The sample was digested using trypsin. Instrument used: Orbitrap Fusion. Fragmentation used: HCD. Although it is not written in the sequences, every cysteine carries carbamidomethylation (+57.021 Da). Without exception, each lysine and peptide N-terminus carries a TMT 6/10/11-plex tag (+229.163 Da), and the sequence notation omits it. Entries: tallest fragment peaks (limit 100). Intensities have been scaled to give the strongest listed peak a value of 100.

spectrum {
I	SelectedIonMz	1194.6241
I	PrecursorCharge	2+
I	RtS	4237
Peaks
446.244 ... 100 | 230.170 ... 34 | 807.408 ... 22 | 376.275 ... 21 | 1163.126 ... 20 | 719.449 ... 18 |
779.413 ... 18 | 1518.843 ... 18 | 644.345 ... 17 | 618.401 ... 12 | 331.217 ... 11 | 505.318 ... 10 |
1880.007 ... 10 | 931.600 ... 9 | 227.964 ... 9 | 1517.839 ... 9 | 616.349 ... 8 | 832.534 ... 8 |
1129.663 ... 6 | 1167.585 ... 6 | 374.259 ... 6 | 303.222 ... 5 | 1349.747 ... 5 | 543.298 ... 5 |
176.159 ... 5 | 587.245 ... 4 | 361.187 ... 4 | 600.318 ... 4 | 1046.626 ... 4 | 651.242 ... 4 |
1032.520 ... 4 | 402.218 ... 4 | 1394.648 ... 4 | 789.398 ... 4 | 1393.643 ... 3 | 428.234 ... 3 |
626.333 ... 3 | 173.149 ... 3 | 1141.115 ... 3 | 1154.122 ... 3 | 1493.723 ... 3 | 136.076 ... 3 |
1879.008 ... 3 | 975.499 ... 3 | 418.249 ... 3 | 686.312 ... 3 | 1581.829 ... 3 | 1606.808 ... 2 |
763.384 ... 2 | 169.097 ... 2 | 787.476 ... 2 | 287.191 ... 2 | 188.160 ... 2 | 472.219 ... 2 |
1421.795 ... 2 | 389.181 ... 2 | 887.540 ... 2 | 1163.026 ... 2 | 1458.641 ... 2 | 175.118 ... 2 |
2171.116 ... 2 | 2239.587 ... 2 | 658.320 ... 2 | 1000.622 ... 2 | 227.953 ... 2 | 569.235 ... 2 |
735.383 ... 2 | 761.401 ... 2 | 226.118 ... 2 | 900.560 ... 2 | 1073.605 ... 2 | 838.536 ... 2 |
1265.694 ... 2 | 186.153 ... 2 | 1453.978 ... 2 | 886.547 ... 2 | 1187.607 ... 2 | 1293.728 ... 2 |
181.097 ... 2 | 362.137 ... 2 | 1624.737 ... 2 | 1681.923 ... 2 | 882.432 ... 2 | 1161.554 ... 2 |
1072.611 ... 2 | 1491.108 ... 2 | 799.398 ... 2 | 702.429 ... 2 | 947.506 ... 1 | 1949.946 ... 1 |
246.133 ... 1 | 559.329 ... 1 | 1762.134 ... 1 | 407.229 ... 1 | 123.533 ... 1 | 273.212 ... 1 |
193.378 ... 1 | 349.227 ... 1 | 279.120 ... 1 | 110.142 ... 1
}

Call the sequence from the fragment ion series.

For the precursor at m/z 1194.6241 in charge state 2+, the neutral mass is 2387.234 Da.

y series read C-terminus first; origin at water plus a proton (19.018):
y1 376.275: +357.257 = K(+229.16)
y2 505.318: +129.043 = E
y3 618.401: +113.083 = L/I
y4 719.449: +101.048 = T
y5 832.534: +113.085 = L/I
y6 931.600: +99.066 = V
y7 1046.626: +115.026 = D
y(n) 1581.829: +535.203 = a gap (residues unknown)
Delta mass, final y ion to intact peptide (MH+): 806.41 = a gap (residues unknown)

The b ions, taken from the N-terminus, build up from a proton (1.007):
b1 331.217: +330.210 = T with the terminal +229.16
b2 446.244: +115.027 = D
b3 543.298: +97.054 = P
b4 644.345: +101.047 = T
b5 807.408: +163.063 = Y
b7 975.499: +168.091 = a gap (could be A + P, in either order)
b8 1032.520: +57.021 = G

Given the precursor mass, the b ion at 1032.520 and the y ion at 1046.626 break bonds that are 310.10 apart: a gap (could be M(+15.99) + Y, in either order)

Putting the steps together: TDPTY<gap 168.091>G<gap 310.10>DVLTLEK. This is not a full sequence. Each L may be isoleucine.

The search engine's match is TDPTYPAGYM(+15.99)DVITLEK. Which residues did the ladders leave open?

Gap 168.091 -> PA (168.090)
Gap 310.10 -> YM(+15.99) (310.099)
Peptide mass: 2387.234 Da (calculated).

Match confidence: firm
Peak assignments:
y1	376.275
y2	505.318
y3	618.401
y4	719.449
y5	832.534
y6	931.600
y7	1046.626
y12	1581.829
b1	331.217
b2	446.244
b3	543.298
b4	644.345
b5	807.408
b7	975.499
b8	1032.520
y4-NH3	702.429
y8-CH4SO	1129.663
y10-CH4SO	1349.747
y12-CH4SO	1517.839
y15-CH4SO	1879.008
b2-H2O	428.234
b4-H2O	626.333
b5-H2O	789.398
b11-CH4SO	1393.643
a1	303.222
a2	418.249
a4	616.349
a5	779.413
a7	947.506
int(PA)	169.097
int(PAG)	226.118
int(M(+15.99)DV)	362.137
int(YPAG)	389.181
int(PAGYM(+15.99)D)	651.242
imm Y	136.076
whole tag	230.170
b11-CH4SO M+1	1394.648